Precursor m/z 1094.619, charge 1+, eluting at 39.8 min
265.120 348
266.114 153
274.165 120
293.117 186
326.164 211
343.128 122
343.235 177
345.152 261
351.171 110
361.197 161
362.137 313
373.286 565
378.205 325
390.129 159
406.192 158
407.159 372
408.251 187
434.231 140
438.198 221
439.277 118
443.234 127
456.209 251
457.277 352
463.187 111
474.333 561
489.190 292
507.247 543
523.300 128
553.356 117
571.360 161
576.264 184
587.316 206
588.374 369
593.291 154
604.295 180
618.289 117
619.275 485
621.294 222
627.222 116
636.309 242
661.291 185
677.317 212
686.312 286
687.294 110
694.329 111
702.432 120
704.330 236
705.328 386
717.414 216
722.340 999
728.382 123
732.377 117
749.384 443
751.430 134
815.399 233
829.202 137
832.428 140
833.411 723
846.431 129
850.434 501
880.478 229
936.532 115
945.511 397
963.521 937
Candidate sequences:
1. TLYENTKLL (confidence 99%)
Mods: none
Chemical formula: C50H83N11O16
Theoretical neutral mass: 1093.6019 Da
Explained intensity: 52%
Cleavages seen: 7 of 8
Source protein: Tetraspanin-8 (TSPAN8, P19075)
Observed mass: 1093.612 Da
What each peak is:
265.120  int. YE-CO
293.117  int. YE
343.235  int. TKL
373.286  y3+
378.205  b3+
407.159  int. YEN
457.277  int. NTKL
474.333  y4+
507.247  b4+
588.374  y5+
593.291  a5+
621.294  b5+
704.330  b6-H2O+
717.414  y6+
722.340  b6+
832.428  b7-H2O+
833.411  b7-NH3+
850.434  b7+
880.478  y7+
945.511  b8-H2O+
963.521  b8+

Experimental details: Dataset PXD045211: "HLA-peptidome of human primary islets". The sample was sourced from Homo sapiens. Experimental condition: material: pancreatic islets; clinical group: non-diabetic donor; treatment: none (untreated); extract: HLA class I-bound peptides (W6/32 immunoprecipitation). These peptides were analyzed without prior protease digestion. Tandem mass spectra were obtained on timsTOF SCP.